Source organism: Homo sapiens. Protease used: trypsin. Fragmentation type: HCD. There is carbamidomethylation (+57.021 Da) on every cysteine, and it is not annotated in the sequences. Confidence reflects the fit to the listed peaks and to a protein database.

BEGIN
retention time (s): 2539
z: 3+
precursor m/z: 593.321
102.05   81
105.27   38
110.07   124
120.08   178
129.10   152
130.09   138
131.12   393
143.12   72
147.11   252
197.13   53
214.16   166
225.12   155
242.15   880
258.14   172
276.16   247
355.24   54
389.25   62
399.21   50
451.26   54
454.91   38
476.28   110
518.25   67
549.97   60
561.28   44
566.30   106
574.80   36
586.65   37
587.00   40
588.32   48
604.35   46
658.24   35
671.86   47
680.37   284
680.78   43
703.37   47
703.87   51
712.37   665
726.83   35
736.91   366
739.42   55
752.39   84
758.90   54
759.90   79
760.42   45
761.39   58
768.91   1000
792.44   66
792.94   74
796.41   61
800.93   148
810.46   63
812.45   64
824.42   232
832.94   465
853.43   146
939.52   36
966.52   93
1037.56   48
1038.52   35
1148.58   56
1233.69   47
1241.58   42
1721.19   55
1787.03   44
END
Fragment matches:
m/z 147.11: y(1)
m/z 276.16: y(2)
m/z 389.25: y(3)
m/z 476.28: y(4)
m/z 752.39: y(6)
m/z 853.43: y(7)
m/z 966.52: y(8)
m/z 712.37: y(12)²⁺
m/z 768.91: y(13)²⁺
m/z 832.94: y(14)²⁺
m/z 242.15: b(2)
m/z 355.24: b(3)
m/z 812.45: b(7)
m/z 129.10: y(1)-H2O
m/z 130.09: y(1)-NH3
m/z 258.14: y(2)-H2O
m/z 680.37: y(12)-CH4SO²⁺
m/z 703.37: y(12)-H2O²⁺
m/z 736.91: y(13)-CH4SO²⁺
m/z 759.90: y(13)-H2O²⁺
m/z 824.42: y(14)-NH3²⁺
m/z 225.12: b(2)-NH3
m/z 214.16: a(2)
m/z 102.05: imm E
m/z 120.08: imm F
m/z 703.87: y(12)-H2O²⁺ isotope
Top hit: LQLPRGM[+15.9949]ITFESIEK
Estimated probability: 0.99
Formula: C79H132N20O24S
Bonds covered: 10 of 14
Protein: Plasminogen receptor (KT) (PLGRKT, Q9HBL7)
Protein positions: 121-135
Organism: Homo sapiens
Observed mass: 1776.941 Da
Stretches of unproven order: P4-M7, F10-E11